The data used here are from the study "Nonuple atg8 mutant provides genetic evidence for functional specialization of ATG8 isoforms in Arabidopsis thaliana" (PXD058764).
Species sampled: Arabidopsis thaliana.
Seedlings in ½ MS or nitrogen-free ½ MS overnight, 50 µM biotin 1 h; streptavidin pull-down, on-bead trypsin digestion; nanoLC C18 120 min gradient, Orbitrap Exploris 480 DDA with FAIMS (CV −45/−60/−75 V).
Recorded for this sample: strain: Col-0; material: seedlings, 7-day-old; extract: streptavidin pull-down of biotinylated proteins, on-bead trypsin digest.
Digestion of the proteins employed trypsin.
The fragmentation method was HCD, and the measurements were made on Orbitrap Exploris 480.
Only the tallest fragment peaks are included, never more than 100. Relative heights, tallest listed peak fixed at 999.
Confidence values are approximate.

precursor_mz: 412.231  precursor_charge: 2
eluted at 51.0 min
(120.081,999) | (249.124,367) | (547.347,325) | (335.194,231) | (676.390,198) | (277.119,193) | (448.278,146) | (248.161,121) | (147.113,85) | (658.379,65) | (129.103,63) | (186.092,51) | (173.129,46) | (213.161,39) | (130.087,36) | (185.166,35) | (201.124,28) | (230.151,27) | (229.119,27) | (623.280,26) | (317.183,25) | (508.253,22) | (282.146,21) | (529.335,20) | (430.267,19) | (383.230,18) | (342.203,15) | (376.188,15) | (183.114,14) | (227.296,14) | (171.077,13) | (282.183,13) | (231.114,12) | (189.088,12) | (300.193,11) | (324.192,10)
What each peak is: 120.08 Imm-F, 129.10 y1-H2O, 130.09 y1-NH3, 147.11 y1, 171.08 ST-H2O internal, 173.13 LS-CO internal, 183.11 LS-H2O internal, 185.17 VL-CO internal, 189.09 ST internal, 201.12 LS internal, 213.16 VL internal, 229.12 EV internal, 230.15 y2-H2O, 248.16 y2, 249.12 a2, 277.12 b2, 282.18 VLS-H2O internal, 300.19 VLS internal, 317.18 y3-H2O, 324.19 EVL-H2O internal, 335.19 y3, 342.20 EVL internal, 376.19 b3, 430.27 y4-H2O, 448.28 y4, 529.34 y5-H2O, 547.35 y5, 658.38 y6-H2O, 676.39 y6
Possible identities:
  FEVLSTK (99%)
Modifications: none; Molecular formula: C38H62N8O12; Theoretical neutral mass: 822.4487 Da; Explained intensity: 95%; Protein: Protein SGT1 homolog B (SGT1B, Q9SUT5); Organism: Arabidopsis thaliana; Precursor neutral mass: 822.447 Da